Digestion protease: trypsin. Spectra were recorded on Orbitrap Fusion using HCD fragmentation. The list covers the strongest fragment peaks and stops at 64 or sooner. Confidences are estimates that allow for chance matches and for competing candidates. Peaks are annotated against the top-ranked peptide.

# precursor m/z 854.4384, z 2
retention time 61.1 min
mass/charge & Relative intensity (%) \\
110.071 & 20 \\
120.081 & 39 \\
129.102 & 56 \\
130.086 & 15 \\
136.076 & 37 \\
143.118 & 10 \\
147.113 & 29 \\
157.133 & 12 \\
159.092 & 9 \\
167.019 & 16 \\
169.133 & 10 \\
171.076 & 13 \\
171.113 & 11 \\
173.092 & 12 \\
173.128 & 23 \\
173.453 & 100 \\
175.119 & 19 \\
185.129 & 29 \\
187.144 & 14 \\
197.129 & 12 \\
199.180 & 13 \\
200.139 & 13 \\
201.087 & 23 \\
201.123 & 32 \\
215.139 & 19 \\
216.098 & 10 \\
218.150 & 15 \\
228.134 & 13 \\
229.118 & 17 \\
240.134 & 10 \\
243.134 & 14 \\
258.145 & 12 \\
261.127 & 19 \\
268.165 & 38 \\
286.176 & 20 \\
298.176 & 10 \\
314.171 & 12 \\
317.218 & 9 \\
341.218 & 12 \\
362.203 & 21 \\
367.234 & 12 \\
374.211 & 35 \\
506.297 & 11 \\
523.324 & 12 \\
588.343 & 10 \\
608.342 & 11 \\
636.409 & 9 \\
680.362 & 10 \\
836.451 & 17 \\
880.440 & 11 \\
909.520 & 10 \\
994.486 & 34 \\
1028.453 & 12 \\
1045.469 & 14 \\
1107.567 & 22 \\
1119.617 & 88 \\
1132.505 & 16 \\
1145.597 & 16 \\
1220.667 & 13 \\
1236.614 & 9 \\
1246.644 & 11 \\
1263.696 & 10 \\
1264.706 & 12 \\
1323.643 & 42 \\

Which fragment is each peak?
immonium F 120.081, y1-H2O 129.102, y1-NH3 130.086, y1 147.113, a2 157.133, b2 185.129, y2-H2O 200.139, y2-NH3 201.123, y2 218.150, b3-H2O 268.165, b3 286.176, y3 317.218, b4-H2O 367.234, y6 680.362, y8 880.440, y9 994.486, y10 1107.567, y11 1236.614, y12 1323.643

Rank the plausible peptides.
IATVSEINAETDFVAK
Confidence: strong
Not ruled out: none found

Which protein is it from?
Elongation factor Ts (tsf, A0AA86DXB7, Sulfurospirillum multivorans), residues 72 to 87.